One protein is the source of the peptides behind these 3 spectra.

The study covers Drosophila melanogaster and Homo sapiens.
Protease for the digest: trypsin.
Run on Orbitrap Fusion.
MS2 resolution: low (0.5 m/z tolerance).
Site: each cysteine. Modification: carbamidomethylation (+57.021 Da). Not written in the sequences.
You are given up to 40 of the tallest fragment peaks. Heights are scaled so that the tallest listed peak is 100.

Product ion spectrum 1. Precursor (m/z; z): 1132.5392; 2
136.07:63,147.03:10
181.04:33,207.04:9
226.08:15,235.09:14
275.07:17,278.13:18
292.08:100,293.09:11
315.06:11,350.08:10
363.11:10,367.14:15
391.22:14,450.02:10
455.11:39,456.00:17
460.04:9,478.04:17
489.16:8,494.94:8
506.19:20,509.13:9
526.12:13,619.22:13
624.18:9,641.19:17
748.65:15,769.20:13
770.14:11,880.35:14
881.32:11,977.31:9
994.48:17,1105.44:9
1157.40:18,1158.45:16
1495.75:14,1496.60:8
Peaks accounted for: {"y1": 147.03, "y2": 278.13, "y3": 391.22, "y4": 506.19, "y5": 619.22, "y7": 880.35, "y8": 994.48, "y9": 1157.40, "y12": 1495.75, "y12^2": 748.65, "b2": 292.08, "b3": 455.11, "b4": 526.12, "b5": 641.19, "b6": 769.20, "y4-NH3": 489.16, "b2-NH3": 275.07, "b4-NH3": 509.13, "b5-NH3": 624.18, "b8-NH3": 977.31, "y9 isotope": 1158.45, "y12 isotope": 1496.60}
Likeliest peptide: YQYADQPQIYNNFLDIMK
How sure: high

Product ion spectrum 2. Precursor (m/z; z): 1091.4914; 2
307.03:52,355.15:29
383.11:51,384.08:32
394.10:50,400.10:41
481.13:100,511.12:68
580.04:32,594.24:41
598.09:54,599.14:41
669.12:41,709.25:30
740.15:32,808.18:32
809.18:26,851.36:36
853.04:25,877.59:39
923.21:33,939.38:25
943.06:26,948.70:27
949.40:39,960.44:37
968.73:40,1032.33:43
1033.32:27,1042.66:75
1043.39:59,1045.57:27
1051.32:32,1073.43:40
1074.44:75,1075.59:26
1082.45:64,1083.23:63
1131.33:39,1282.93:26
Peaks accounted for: {"y2": 307.03, "y3": 394.10, "y4": 481.13, "y5": 594.24, "y6": 709.25, "y7": 808.18, "y8": 923.21, "y9": 1051.32, "b4": 383.11, "b5": 511.12, "b6": 598.09, "b7": 669.12, "b8": 740.15, "b10": 1032.33, "b11": 1131.33, "a4": 355.15, "b16^2 or b9-H2O": 851.36, "precursor-H2O^2": 1082.45}
Likeliest peptide: GTSHQSAAEYVQDVDLSSCK
How sure: high

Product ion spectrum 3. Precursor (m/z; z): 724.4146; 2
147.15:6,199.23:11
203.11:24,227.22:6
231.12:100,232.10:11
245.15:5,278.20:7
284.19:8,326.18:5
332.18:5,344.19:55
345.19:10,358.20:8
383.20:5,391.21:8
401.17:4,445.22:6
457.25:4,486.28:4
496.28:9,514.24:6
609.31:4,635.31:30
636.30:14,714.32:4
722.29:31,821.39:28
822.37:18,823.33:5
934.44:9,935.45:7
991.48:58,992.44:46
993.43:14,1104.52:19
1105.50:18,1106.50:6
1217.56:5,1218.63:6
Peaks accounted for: {"y1": 147.15, "y2": 278.20, "y3": 391.21, "y5": 635.31, "y6": 722.29, "y7": 821.39, "y8": 934.44, "y9": 991.48, "y10": 1104.52, "y11": 1217.56, "b2": 231.12, "b3": 344.19, "b4": 457.25, "b5": 514.24, "b3-H2O": 326.18, "a2": 203.11, "a5": 486.28, "b5-H2O or y9^2": 496.28, "y5 isotope": 636.30, "y7 isotope": 822.37, "y9 isotope": 992.44}
Likeliest peptide: TELLGLVSPFLMK
How sure: high

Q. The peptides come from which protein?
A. Paired amphipathic helix protein Sin3a (Sin3A, A0A0B4K765, Drosophila melanogaster).